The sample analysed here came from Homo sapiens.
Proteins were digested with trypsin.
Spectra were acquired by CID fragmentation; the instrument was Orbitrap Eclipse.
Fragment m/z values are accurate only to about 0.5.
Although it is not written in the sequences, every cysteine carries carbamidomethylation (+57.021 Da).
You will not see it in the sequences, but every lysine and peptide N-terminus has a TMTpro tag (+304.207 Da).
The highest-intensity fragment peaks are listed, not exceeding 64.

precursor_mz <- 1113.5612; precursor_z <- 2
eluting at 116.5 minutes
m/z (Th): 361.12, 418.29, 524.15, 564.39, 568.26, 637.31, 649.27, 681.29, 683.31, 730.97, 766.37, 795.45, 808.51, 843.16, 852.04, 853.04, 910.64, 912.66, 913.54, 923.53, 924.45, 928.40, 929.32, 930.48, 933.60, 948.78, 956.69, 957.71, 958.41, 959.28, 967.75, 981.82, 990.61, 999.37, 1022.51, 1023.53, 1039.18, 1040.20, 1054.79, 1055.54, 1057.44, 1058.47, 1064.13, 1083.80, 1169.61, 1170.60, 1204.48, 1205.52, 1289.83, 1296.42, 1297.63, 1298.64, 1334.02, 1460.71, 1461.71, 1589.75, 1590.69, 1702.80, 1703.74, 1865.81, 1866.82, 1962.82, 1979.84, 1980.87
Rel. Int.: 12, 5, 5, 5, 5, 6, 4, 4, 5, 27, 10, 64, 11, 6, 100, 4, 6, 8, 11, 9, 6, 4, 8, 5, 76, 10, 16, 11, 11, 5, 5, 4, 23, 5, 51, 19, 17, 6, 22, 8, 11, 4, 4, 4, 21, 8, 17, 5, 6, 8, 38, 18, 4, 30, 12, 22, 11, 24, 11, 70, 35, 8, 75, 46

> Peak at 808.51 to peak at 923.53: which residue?
Subtraction gives 115.02, which matches the residue mass of aspartate (D) (115.03).

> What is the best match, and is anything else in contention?
LYNLDVFQYELYNPM
ID confidence: 99%

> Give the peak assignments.
1979.84 = b13, 1865.81 = b12, 1022.51 = b6, 1980.87 = b13 isotope, 1297.63 = b8, 1866.82 = b12 isotope, 1460.71 = b9, 1702.80 = b11, 1589.75 = b10, 1169.61 = b7, 1023.53 = b6 isotope, 1298.64 = b8 isotope, 1204.48 = y9, 361.12 = y3, 1461.71 = b9 isotope, 1057.44 = y8, 1590.69 = b10 isotope, 808.51 = b4, 1703.74 = b11 isotope, 766.37 = y6, 923.53 = b5, 929.32 = y7, 1962.82 = b13-NH3, 1170.60 = b7 isotope, 637.31 = y5, 924.45 = b5 isotope, 418.29 = b1, 1205.52 = y9 isotope, 524.15 = y4, 930.48 = y7 isotope, 1058.47 = y8 isotope

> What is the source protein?
Neutral alpha-glucosidase AB (GANAB, Q14697), residues 279 to 293.